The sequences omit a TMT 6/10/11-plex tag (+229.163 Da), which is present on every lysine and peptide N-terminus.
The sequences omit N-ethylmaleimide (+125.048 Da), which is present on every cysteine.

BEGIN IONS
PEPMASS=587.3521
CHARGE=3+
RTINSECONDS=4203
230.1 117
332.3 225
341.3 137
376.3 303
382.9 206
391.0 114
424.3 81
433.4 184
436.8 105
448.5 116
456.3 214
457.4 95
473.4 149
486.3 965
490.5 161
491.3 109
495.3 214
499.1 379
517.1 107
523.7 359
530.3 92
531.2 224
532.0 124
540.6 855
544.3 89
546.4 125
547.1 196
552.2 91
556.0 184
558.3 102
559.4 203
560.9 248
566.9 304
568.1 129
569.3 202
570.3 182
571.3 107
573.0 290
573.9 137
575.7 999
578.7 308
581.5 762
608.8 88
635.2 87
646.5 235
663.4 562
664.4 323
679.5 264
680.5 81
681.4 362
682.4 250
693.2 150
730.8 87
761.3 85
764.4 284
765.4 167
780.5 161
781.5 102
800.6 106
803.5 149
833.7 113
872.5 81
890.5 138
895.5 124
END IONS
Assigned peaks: y1 (376.3), y4 (663.4), y5 (764.4), y5²⁺ (382.9), y6²⁺ (433.4), y8²⁺ (540.6), b2 (456.3), b4 (681.4), b5 (780.5), b6 (895.5), b6²⁺ (448.5), b7²⁺ (499.1), precursor-H2O³⁺ (581.5), y5 isotope (765.4), b5 isotope (781.5)
Assignment: LLPQVDTTGT[-18.0106]FK, probability 80% or LLPQVDTT[-18.0106]GTFK, probability 5%
The doubt is over which residue is modified.
Organism: Mus musculus
Observed mass: 1759.034 Da

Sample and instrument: Organism(s): Mus musculus. Digested with trypsin. Acquired on LTQ Orbitrap Velos with CID. Expect fragment mass errors of up to 0.5 m/z.